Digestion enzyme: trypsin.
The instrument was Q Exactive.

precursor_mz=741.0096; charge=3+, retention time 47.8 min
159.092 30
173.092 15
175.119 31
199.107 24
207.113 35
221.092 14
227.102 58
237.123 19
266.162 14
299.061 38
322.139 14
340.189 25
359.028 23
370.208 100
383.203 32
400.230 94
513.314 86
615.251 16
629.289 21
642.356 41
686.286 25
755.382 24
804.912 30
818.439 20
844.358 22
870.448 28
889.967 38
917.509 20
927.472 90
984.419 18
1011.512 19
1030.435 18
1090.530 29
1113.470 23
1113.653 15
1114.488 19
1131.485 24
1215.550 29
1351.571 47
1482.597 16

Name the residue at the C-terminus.
R, that is, arginine.

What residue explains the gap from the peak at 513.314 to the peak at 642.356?
The gap amounts to 129.042; the matching residue is glutamate (E) at residue mass 129.043.

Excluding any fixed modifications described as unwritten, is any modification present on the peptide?
No, none.

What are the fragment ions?
175.12  y1 +R
400.23  y4 +PGA
513.31  y5 +L
642.36  y6 +E
370.21  y7^2+ +P
870.45  y8 +M
927.47  y9 +G
1090.53  y10 +Y
615.25  b6
686.29  b7 +A
844.36  b9 +GT
1030.44  b10 +W
1131.49  b11 +T
1351.57  b13 +YG
1482.60  b14 +M
383.20  y4-17
1113.47  b11-18
207.11  a2
199.11  internal-PE-28
221.09  internal-YG
227.10  internal-PE
322.14  internal-TYG
340.19  internal-PEL
159.09  Imm-W

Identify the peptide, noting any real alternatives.
AYGGEHAGTWTYGMPELPGAR (confidence 0.99)

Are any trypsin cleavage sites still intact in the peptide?
Count: 0.

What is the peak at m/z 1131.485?
For m/z 1131.485, the assignment is b11: the first 11 residues (AYGGEHAGTWT), charge 1+.

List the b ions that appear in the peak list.
b6, b7, b9, b10, b11, b13 and b14.

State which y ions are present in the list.
y1, y4, y5, y6, y7, y8, y9 and y10.